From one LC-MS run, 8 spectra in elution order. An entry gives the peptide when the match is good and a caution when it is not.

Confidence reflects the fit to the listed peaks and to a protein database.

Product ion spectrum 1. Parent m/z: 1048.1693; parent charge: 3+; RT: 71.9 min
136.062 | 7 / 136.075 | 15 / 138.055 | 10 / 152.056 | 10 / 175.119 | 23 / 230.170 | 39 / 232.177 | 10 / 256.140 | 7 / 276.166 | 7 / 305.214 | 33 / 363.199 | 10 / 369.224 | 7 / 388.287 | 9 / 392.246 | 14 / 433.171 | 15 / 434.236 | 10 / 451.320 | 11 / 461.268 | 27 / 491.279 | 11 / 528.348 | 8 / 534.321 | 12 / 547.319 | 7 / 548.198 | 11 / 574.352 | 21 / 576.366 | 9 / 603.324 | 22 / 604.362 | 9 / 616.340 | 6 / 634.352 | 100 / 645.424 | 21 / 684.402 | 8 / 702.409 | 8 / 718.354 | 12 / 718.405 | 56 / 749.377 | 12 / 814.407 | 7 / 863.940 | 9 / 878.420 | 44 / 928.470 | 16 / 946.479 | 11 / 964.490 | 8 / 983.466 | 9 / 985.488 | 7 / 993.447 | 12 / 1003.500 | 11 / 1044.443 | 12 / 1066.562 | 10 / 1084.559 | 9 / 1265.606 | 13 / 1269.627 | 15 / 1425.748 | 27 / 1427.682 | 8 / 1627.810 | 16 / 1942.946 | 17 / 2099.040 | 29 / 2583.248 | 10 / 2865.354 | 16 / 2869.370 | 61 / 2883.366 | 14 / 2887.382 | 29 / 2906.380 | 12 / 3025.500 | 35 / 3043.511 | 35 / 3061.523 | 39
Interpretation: [+304.2071]-SS[+79.9663]IQEDGVSEVSDK[+304.2071]DEDSLASTR
Estimated confidence: near certain, 98%
Molecular formula: C113[13C]14H211N30[15N]4O55P; Mass error: +0.4 ppm; Protein: tRNA methyltransferase 10 homolog C (Trmt10c, Q3UFY8); Protein's organism: Mus musculus; Stretches of unproven order: S2-D6, G7-V8, S12-D13
Explained peaks: y(1) 175.119, y(2) 276.166, cleaved tag 305.214, y(3) 363.199, b(1) 392.246, y(4) 434.236, b(2)-H3PO4 461.268, y(5) 547.319, b(3)-H3PO4 574.352, y(6)-H2O 616.340, y(6) 634.352, b(4)-H3PO4 702.409, y(7) 749.377, y(12)++ 814.407, y(13)++ 863.940, y(8) 878.420, y(14)++ 928.470, b(6)-H3PO4 946.479, y(9) 993.447, b(7)-H3PO4 1003.500, y(10) 1425.748, y(12) 1627.810, y(15) 1942.946, y(17) 2099.040

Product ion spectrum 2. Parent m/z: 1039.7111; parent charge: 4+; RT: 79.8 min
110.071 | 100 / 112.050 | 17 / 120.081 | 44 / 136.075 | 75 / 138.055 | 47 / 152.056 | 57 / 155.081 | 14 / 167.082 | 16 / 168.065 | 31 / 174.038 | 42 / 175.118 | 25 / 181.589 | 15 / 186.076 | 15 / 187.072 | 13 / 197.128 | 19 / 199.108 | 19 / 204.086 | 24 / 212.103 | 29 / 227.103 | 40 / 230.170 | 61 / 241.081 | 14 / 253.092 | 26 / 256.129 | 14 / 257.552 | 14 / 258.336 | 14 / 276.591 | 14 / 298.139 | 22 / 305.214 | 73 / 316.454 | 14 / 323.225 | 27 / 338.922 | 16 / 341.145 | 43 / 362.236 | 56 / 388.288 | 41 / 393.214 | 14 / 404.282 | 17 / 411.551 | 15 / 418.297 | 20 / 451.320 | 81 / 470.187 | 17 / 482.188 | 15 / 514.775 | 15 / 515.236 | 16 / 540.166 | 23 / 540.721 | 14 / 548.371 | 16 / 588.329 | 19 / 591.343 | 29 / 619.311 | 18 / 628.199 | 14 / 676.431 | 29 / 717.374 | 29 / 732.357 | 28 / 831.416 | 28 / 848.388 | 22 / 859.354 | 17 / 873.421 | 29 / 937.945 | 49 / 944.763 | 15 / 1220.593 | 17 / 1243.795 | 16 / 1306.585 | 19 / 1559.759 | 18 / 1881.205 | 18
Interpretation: [+304.2071]-GPEENYSRPEAPNEFY[+79.9663]DGDHDNDK[+304.2071]ESDVEI
Estimated confidence: toss-up, 60%
Competing matches: [+304.2071]-GPEENYSRPEAPNEFYDGDHDNDK[+304.2071]ES[+79.9663]DVEI, long shot, 30%
The site of the modification is ambiguous.
Protein: Histone deacetylase 3 (Hdac3, O88895); Protein's organism: Mus musculus
Explained peaks (best match): immonium H 110.071, immonium F 120.081, immonium Y 136.075, internal PEA 298.139, cleaved tag 305.214, internal PNE 341.145, b(1) 362.236, internal PEEN 470.187, b(3) 588.329, b(8)++ 619.311, b(4) 717.374, b(10)++ 732.357, b(5) 831.416, b(13)++ 873.421, b(14)++ 937.945, b(8)-NH3 1220.593

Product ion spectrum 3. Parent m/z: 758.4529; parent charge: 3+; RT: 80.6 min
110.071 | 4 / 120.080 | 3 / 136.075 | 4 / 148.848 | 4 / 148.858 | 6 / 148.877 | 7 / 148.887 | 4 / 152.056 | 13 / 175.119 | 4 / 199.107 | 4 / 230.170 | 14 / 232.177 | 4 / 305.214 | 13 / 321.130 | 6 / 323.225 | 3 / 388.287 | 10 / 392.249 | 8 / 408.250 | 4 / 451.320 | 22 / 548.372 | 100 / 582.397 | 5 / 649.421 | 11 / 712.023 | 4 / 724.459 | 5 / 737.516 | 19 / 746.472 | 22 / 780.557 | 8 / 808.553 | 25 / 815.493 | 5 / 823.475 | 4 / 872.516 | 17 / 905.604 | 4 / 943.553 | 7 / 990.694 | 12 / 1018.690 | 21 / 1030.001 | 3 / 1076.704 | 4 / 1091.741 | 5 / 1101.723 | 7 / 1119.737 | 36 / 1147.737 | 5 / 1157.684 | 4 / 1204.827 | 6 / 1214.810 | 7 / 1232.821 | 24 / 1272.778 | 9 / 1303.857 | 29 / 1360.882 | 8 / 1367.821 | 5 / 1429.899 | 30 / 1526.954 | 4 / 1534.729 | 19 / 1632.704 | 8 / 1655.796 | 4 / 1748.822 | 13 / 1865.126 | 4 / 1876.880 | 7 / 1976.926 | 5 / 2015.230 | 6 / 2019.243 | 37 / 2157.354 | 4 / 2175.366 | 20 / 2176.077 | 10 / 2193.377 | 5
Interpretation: [+304.2071]-K[+304.2071]APLTLAGS[+79.9663]PTPK[+304.2071]
Estimated confidence: near certain, 99%
Molecular formula: C82[13C]21H177N18[15N]6O29P; Mass error: -0.4 ppm; Protein: Protein Wiz (Wiz, O88286); Protein's organism: Mus musculus; Stretches of unproven order: none
Explained peaks: internal PT 199.107, cleaved tag 305.214, y(5)-H3PO4++ 408.250, y(1) 451.320, y(2) 548.372, y(3) 649.421, b(1) 737.516, y(4) 746.472, a(2) 780.557, b(2) 808.553, y(5)-H3PO4 815.493, y(6)-H3PO4 872.516, b(3) 905.604, y(7)-H3PO4 943.553, a(4) 990.694, b(4) 1018.690, a(5) 1091.741, b(5)-H2O 1101.723, b(5) 1119.737, y(9)-H3PO4 1157.684, a(6) 1204.827, b(6)-H2O 1214.810, b(6) 1232.821, b(7) 1303.857, b(8) 1360.882, y(11)-H3PO4 1367.821, b(9)-H3PO4 1429.899, b(10)-H3PO4 1526.954

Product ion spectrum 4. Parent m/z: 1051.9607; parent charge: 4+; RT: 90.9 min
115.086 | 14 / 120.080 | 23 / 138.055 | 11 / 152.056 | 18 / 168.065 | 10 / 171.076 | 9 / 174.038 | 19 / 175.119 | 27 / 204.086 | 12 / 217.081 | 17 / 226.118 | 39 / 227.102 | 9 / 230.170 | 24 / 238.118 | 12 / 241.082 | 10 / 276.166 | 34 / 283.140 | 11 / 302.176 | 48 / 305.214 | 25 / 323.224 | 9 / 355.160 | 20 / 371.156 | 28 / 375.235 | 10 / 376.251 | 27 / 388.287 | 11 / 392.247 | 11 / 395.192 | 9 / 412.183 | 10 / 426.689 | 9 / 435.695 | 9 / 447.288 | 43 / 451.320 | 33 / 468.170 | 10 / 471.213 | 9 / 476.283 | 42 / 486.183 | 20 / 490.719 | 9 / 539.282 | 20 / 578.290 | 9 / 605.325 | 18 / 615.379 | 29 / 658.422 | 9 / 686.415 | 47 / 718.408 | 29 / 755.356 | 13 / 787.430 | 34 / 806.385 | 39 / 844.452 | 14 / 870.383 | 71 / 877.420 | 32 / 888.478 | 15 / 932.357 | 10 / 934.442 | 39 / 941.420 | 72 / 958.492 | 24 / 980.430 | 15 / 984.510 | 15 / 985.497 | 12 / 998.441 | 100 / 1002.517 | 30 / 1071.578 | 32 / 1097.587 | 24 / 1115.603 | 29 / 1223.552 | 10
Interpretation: [+304.2071]-SM[+15.9949]SEDAGPQESNPSADDFTSESTSDVLNTS[+79.9663]LETVTR
Estimated confidence: very likely, 85%
Molecular formula: C161[13C]7H268N43[15N]2O76PS; Mass error: +0.3 ppm; Protein: Late secretory pathway protein AVL9 homolog (Avl9, Q80U56); Protein's organism: Mus musculus; Stretches of unproven order: S3-E4, P8-Q9, E10-S30
Explained peaks: immonium F 120.080, y(1) 175.119, internal SE 217.081, internal PQ 226.118, y(2) 276.166, internal GPQ 283.140, cleaved tag 305.214, internal PQE 355.160, internal PSAD 371.156, y(3) 375.235, b(1) 392.247, internal GPQE 412.183, y(4) 476.283, internal PSADD 486.183, b(2) 539.282, y(5) 605.325, y(6) 718.408, b(4) 755.356, y(7)-H3PO4 787.430, b(5)-CH4SO 806.385, b(5) 870.383, b(6)-CH4SO 877.420, y(8)-H3PO4 888.478, b(7)-CH4SO 934.442, b(6) 941.420, b(7)-H2O 980.430, b(7) 998.441, y(9)-H3PO4 1002.517, y(10)-H3PO4 1115.603, b(9) 1223.552

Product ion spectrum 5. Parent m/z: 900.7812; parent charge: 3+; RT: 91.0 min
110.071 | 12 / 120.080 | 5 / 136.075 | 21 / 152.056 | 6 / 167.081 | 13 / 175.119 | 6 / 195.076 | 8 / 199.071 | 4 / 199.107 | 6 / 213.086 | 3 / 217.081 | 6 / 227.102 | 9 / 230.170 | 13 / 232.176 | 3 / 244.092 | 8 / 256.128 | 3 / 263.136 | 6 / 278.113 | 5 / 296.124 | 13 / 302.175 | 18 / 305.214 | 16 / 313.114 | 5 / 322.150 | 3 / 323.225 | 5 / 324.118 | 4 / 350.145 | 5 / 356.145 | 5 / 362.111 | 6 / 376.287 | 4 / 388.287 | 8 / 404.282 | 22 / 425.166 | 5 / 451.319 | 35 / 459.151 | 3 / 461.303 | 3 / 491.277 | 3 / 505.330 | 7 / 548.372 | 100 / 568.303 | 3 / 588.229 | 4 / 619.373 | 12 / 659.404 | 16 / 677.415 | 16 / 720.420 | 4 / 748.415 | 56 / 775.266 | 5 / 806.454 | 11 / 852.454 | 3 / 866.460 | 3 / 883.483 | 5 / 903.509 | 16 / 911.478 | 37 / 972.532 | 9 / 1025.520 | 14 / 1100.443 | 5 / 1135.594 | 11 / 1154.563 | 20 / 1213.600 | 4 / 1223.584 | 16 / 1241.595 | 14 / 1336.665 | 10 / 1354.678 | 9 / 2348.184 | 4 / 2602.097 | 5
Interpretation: [+304.2071]-VTNEYNESLLYS[+79.9663]PEEPK[+304.2071]
Estimated confidence: near certain, 99%
Molecular formula: C105[13C]14H185N22[15N]4O42P; Mass error: -0.4 ppm; Protein: NAD kinase 2, mitochondrial (Nadk2, Q8C5H8); Protein's organism: Mus musculus; Stretches of unproven order: L10-S12
Explained peaks: immonium Y 136.075, internal ES-H2O 199.071, internal PE-CO 199.107, internal ES 217.081, internal PE 227.102, internal NE 244.092, internal YN 278.113, cleaved tag 305.214, internal PEE 356.145, a(1) 376.287, b(1) 404.282, y(1) 451.319, b(2) 505.330, y(2) 548.372, y(7)-H3PO4++ 568.303, b(3) 619.373, y(3)-H2O 659.404, y(3) 677.415, a(4) 720.420, b(4) 748.415, y(4) 806.454, a(5) 883.483, y(5) 903.509, b(5) 911.478, y(6)-H3PO4 972.532, b(6) 1025.520, y(7)-H3PO4 1135.594, b(7) 1154.563, a(8) 1213.600, b(8)-H2O 1223.584, b(8) 1241.595, b(9)-H2O 1336.665, b(9) 1354.678

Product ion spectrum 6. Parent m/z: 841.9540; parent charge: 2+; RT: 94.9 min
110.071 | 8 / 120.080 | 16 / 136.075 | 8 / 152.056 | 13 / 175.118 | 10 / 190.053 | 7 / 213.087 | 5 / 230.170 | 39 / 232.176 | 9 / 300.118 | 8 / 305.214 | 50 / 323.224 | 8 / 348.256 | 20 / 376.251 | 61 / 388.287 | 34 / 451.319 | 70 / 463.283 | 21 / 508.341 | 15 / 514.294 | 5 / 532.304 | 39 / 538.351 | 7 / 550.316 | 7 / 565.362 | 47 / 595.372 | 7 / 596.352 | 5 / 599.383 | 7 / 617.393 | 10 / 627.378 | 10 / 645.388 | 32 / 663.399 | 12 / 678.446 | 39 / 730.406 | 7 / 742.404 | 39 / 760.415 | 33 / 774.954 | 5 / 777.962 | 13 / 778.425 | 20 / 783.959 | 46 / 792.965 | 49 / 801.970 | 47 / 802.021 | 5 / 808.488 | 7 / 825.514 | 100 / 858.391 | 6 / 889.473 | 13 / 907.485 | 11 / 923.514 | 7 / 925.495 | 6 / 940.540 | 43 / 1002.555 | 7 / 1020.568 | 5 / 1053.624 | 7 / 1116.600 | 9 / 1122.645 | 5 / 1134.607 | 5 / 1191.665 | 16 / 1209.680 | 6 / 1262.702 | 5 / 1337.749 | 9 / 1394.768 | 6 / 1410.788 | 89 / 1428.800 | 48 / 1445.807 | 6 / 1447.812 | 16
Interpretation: [+304.2071]-ASLS[+79.9663]DIGFGK[+304.2071]
Estimated confidence: likely, 65%
Competing matches: [+304.2071]-ASS[+79.9663]LDIGFGK[+304.2071], long shot, 25%; [+304.2071]-ASLS[+79.9663]DIFGGK[+304.2071], long shot, 5%
The peaks leave doubt about the order of one residue pair.
Explained peaks (best match): immonium F 120.080, cleaved tag 305.214, a(1) 348.256, b(1) 376.251, y(1) 451.319, b(2) 463.283, y(2) 508.341, b(4)-H3PO4 645.388, b(5)-H3PO4 760.415, precursor-H3PO4++ 792.965, y(5)-NH3 808.488, y(5) 825.514, b(5) 858.391, y(6)-NH3 923.514, y(6) 940.540, y(8)-H3PO4 1122.645, b(9)-H3PO4 1134.607, y(9)-H3PO4 1209.680

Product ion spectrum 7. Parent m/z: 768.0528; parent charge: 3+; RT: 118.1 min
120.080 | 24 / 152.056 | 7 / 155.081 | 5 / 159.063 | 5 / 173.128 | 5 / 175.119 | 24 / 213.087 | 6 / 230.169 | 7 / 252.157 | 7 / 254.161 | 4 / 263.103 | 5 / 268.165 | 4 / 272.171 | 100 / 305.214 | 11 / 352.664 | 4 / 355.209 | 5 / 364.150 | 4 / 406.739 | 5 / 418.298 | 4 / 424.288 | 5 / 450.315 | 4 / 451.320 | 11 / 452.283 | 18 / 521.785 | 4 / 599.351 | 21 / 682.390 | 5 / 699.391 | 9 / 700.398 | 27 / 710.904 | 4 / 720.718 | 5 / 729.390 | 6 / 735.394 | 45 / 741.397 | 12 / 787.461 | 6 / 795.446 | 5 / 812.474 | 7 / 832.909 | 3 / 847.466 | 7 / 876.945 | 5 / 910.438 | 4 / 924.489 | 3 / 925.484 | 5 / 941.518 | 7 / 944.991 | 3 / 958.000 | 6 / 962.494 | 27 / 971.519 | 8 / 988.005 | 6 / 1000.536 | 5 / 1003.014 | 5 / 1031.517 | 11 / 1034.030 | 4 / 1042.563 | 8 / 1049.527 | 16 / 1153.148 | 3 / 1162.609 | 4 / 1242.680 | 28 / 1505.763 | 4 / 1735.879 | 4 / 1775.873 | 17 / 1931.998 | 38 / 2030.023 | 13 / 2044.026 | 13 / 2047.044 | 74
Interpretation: [+304.2071]-FFTFDSLTELTSRT[+79.9663]PR
Estimated confidence: very likely, 95%
Molecular formula: C95[13C]7H158N23[15N]2O33P; Mass error: -0.1 ppm; Protein: Torsin-4A (Tor4a, Q8BH02); Protein's organism: Mus musculus; Stretches of unproven order: T8-R13
Explained peaks: immonium F 120.080, y(1) 175.119, y(2)-H2O 254.161, internal FD 263.103, y(2) 272.171, cleaved tag 305.214, y(3)-H3PO4 355.209, internal TFD 364.150, y(7)-H3PO4++ 406.739, a(1) 424.288, b(1) 452.283, y(9)-H3PO4++ 521.785, b(2) 599.351, b(3)-H2O 682.390, y(6)-H3PO4 699.391, b(3) 700.398, precursor-H3PO4+++ 735.394, y(7)-H3PO4 812.474, b(4) 847.466, y(15)-H3PO4++ 876.945, b(13)++ 925.484, y(8)-H3PO4 941.518, b(5) 962.494, b(6)-H2O 1031.517, y(9)-H3PO4 1042.563, b(6) 1049.527, b(7) 1162.609, y(11)-H3PO4 1242.680

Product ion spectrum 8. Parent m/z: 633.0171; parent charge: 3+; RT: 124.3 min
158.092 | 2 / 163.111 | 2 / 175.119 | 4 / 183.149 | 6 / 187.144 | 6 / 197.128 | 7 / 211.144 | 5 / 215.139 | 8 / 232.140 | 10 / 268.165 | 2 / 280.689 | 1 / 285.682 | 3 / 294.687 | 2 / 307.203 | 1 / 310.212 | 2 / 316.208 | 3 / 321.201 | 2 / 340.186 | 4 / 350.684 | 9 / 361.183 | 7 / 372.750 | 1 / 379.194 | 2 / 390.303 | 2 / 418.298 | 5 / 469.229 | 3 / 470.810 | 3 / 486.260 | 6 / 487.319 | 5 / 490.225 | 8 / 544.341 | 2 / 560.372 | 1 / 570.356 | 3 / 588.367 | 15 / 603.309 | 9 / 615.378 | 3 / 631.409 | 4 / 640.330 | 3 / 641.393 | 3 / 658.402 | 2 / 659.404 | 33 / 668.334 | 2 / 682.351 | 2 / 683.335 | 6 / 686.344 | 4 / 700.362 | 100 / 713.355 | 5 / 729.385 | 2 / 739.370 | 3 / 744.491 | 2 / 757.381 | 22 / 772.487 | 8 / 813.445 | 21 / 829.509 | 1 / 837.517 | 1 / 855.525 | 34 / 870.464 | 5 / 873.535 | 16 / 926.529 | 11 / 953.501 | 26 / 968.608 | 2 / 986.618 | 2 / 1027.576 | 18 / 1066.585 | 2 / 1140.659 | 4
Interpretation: [+304.2071]-LS[+79.9663]TAITLLPLEEGR
Estimated confidence: near certain, 98%
Molecular formula: C75[13C]7H143N18[15N]2O28P; Mass error: +0.0 ppm; Protein: Pleckstrin homology-like domain family B member 1 (Phldb1, Q6PDH0); Protein's organism: Mus musculus; Stretches of unproven order: S2-T3
Explained peaks: y(1)-NH3 158.092, y(1) 175.119, internal LP-CO 183.149, internal IT-CO 187.144, internal IT-H2O 197.128, internal LP 211.144, internal IT 215.139, y(2) 232.140, internal PLE 340.186, y(6)++ 350.684, y(3) 361.183, a(1) 390.303, b(1) 418.298, internal PLEE 469.229, b(2)-H3PO4 487.319, y(4) 490.225, b(3)-H3PO4 588.367, y(5) 603.309, b(4)-H3PO4 659.404, b(3)-H2O 668.334, y(6)-H2O 682.351, y(6)-NH3 683.335, b(3) 686.344, y(6) 700.362, a(4) 729.385, b(4)-H2O 739.370, b(4) 757.381, b(5)-H3PO4 772.487, y(7) 813.445, b(5) 870.464, b(6)-H3PO4 873.535, y(8) 926.529, b(6)-H2O 953.501, b(7)-H3PO4 986.618, y(9) 1027.576, b(7)-H2O 1066.585, y(10) 1140.659

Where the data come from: Origin (species): Mus musculus. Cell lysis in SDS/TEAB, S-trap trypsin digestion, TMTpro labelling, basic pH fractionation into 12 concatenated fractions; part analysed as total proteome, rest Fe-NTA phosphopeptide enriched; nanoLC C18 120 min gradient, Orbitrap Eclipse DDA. Experimental condition: material: chondrocytes; extract: phosphopeptide enriched (Fe-NTA); fraction: 03. Peptides were generated by digestion with trypsin.